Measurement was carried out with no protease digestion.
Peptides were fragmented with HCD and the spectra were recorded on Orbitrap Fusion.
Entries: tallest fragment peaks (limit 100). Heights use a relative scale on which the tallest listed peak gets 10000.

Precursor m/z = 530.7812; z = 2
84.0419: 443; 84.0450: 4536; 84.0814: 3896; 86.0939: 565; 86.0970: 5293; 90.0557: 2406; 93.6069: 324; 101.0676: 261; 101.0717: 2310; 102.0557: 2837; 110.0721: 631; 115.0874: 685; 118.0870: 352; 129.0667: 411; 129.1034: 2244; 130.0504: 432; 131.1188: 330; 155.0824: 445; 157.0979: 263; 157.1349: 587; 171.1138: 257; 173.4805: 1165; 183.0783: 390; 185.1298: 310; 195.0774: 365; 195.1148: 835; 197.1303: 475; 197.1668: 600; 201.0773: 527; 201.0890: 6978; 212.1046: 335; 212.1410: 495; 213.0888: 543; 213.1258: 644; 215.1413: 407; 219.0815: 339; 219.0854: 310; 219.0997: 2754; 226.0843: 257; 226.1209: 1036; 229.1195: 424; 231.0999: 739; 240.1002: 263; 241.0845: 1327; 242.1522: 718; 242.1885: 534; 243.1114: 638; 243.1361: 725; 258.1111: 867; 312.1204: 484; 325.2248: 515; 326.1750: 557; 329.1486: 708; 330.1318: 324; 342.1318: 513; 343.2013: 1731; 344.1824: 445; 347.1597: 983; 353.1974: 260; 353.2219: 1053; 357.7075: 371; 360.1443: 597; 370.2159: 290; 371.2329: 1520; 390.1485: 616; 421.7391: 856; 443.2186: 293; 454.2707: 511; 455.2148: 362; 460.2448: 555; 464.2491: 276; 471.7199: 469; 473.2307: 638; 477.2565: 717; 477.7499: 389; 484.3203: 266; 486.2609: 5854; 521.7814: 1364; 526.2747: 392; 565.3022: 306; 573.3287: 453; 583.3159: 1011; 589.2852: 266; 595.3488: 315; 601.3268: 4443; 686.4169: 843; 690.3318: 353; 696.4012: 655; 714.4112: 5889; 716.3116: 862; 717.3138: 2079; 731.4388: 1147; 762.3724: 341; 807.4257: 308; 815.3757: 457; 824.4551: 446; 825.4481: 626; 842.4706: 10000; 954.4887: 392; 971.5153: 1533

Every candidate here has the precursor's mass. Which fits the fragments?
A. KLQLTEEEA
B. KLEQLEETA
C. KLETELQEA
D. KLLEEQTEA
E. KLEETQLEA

C

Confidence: high, 99%
Peak labels: 84.0450 -> immonium E-18, 84.0814 -> immonium K-17, 86.0970 -> immonium L/I, 90.0557 -> y1, 101.0717 -> immonium Q, 102.0557 -> immonium E, 201.0890 -> y2-18, 213.0888 -> int ET-18, 215.1413 -> int LE-28, 219.0997 -> y2, 231.0999 -> int ET, 240.1002 -> int QE-18, 242.1522 -> int LQ, 242.1885 -> b2, 243.1361 -> int LE, 258.1111 -> int QE, 326.1750 -> int LET-18, 329.1486 -> y3-18, 330.1318 -> y3-17, 342.1318 -> int ETE-18, 344.1824 -> int LET, 347.1597 -> y3, 353.2219 -> b3-18, 357.7075 -> b6^2+, 360.1443 -> int ETE, 371.2329 -> b3, 421.7391 -> b7^2+, 443.2186 -> y4-17, 454.2707 -> b4-18, 460.2448 -> y4, 473.2307 -> int LETE, 477.2565 -> b8-18^2+, 477.7499 -> b8-17^2+, 486.2609 -> b8^2+, 521.7814 -> p-18^2+, 573.3287 -> a5, 583.3159 -> b5-18, 589.2852 -> y5, 601.3268 -> b5, 686.4169 -> a6, 690.3318 -> y6, 696.4012 -> b6-18, 714.4112 -> b6, 824.4551 -> b7-18, 825.4481 -> b7-17, 842.4706 -> b7, 954.4887 -> b8-17, 971.5153 -> b8